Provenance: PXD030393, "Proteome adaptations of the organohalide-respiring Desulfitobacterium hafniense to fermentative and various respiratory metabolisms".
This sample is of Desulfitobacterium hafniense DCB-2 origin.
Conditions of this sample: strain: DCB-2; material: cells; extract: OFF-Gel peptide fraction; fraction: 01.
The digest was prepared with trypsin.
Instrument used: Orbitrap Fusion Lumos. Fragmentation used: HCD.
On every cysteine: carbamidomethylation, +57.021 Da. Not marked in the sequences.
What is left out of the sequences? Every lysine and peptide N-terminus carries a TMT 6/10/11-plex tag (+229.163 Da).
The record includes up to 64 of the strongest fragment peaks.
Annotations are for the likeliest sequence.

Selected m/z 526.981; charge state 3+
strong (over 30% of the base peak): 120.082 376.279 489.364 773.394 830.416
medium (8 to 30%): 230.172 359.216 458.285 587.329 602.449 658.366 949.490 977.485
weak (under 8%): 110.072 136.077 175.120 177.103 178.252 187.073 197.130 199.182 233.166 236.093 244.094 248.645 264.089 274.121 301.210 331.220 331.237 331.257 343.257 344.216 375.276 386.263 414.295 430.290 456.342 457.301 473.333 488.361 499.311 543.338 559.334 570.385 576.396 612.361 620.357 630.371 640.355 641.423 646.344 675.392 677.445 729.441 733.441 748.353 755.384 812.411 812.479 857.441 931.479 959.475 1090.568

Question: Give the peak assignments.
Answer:
376.279,y1
489.364,y2
602.449,y3
359.216,b1
458.285,b2
587.329,b3
658.366,b4
773.394,b5
830.416,b6
977.485,b7
1090.568,b8
640.355,b4-H2O
755.384,b5-H2O
812.411,b6-H2O
959.475,b7-H2O
331.220,a1
430.290,a2
559.334,a3
630.371,a4
949.490,a7
187.073,internal-AD
244.094,internal-ADG
120.082,imm. F
230.172,whole tag

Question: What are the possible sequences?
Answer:
  EVEADGFILK - 0.99

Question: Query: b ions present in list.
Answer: b1, b2, b3, b4, b5, b6, b7 and b8.

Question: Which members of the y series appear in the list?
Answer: y1, y2 and y3.